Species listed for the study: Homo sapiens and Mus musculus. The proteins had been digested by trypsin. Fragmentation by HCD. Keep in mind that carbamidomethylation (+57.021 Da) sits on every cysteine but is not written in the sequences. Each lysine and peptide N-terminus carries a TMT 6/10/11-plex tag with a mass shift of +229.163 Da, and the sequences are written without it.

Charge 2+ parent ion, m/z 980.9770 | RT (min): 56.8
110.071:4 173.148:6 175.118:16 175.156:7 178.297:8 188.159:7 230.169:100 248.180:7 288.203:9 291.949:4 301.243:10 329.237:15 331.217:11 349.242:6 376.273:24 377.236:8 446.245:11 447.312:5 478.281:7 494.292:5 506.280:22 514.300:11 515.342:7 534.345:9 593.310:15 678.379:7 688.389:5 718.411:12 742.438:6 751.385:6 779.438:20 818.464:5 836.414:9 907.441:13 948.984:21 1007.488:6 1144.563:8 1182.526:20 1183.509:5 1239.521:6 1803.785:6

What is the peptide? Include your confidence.
FESWGACDGSTGTK
Est. probability: 0.99

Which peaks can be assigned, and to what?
[(230.169, "tag ion"), (349.242, "a1"), (376.273, "y1"), (377.236, "b1"), (478.281, "a2"), (506.280, "b2"), (534.345, "y3"), (593.310, "b3"), (779.438, "y6"), (836.414, "b5"), (907.441, "b6"), (1182.526, "b8"), (1239.521, "b9")]

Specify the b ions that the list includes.
b1, b2, b3, b5, b6, b8 and b9.

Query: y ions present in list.
y1, y3 and y6.